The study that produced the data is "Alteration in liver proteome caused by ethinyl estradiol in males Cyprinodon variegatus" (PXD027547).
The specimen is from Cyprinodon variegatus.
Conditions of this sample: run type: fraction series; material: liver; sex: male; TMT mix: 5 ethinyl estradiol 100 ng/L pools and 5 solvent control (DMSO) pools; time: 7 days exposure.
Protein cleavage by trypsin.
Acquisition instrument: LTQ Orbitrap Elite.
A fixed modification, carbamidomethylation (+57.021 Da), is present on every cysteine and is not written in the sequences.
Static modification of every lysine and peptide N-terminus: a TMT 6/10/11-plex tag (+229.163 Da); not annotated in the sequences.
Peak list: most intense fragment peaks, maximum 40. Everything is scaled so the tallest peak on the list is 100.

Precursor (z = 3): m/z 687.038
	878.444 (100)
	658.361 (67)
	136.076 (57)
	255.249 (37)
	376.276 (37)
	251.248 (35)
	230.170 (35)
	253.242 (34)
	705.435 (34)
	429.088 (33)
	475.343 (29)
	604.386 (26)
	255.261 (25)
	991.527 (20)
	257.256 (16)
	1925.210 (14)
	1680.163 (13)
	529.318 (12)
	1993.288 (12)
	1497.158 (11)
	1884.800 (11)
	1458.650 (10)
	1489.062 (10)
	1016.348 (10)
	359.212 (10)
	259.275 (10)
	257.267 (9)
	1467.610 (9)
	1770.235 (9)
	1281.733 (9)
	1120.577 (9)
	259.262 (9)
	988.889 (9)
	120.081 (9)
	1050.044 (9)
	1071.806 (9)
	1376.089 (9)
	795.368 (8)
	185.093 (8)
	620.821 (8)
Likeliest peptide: ELGEYGLEAYTEVK
How sure: 99%
Lower-ranked matches: nothing close
Mods: only the fixed ones | Chemical formula: C88[13C]8H149N17[15N]2O30 | Theoretical neutral mass: 2058.0927 Da | Share of listed intensity explained: 52% | Backbone bonds with an ion: 10 of 13 | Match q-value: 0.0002 | Protein match: aldehyde dehydrogenase (NAD(+)) (A0A3Q2D3U8) | Species: Cyprinodon variegatus | Measured neutral mass: 2058.092 Da
Assignments: 878.444 is b6 | 658.361 is b4 | 136.076 is imm. Y | 376.276 is y1 | 230.170 is cleaved tag | 705.435 is y4 | 475.343 is y2 | 604.386 is y3 | 991.527 is b7 | 529.318 is b3 | 359.212 is b1 | 1120.577 is b8